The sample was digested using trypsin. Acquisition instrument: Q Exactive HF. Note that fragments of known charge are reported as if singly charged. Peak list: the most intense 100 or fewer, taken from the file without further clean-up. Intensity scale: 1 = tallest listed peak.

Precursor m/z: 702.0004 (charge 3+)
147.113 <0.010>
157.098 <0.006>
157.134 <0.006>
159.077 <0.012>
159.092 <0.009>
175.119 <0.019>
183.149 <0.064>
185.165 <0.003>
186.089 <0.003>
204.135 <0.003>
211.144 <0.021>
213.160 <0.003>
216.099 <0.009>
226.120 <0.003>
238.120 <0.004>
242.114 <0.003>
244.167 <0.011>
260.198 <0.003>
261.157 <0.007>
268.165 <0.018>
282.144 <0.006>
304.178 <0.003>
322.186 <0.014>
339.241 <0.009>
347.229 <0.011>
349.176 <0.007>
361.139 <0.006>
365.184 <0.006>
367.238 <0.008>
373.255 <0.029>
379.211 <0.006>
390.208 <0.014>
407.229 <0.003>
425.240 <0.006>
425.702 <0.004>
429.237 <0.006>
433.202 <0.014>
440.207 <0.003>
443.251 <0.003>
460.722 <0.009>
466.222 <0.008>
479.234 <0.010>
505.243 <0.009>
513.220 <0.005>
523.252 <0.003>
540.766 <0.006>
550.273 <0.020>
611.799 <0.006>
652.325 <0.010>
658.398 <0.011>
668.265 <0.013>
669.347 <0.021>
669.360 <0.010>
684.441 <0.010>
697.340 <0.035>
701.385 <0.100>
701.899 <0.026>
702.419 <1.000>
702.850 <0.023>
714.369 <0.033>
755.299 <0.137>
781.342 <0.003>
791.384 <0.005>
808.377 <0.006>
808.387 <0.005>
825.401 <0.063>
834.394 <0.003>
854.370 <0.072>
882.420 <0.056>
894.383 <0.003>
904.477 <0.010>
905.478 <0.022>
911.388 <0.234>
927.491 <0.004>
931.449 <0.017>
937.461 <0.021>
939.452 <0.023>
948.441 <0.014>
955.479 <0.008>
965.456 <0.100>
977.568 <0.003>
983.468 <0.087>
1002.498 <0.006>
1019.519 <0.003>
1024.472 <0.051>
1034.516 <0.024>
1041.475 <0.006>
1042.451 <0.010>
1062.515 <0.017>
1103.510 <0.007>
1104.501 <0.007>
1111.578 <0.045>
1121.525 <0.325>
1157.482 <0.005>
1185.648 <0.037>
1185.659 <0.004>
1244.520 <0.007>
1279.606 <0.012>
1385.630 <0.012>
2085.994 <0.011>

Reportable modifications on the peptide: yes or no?
Yes. Modification list: dioxidation on M16.

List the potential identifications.
AIHGGNFQGTPIGVSM[Dioxidation]DNTR
Assignment confidence: highly likely
Other candidates: n/a

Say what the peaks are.
y1 = 175.119, y3 = 390.208, y4 = 505.243, y5 = 668.265, y6 = 755.299, y7 = 854.370, y8 = 911.388, y9 = 1024.472, y10 = 1121.525, y11^2 = 611.799, y12 = 1279.606, b3 = 322.186, b4 = 379.211, b6 = 550.273, b7 = 697.340, b7^2 = 349.176, b8 = 825.401, b9 = 882.420, b10 = 983.468, b11^2 = 540.766, b19^2 = 965.456, y10-18 = 1103.510, y10-17 = 1104.501, b3-18 = 304.178, b8-17 = 808.377, b9-17^2 = 433.202, b11-18 = 1062.515, b16-18^2 = 791.384, a2 = 157.134, a7 = 669.347, a10 = 955.479, int GV = 157.098, int GT = 159.077, int PI-28 = 183.149, int QG = 186.089, int PI = 211.144, int NT = 216.099, int PIG = 268.165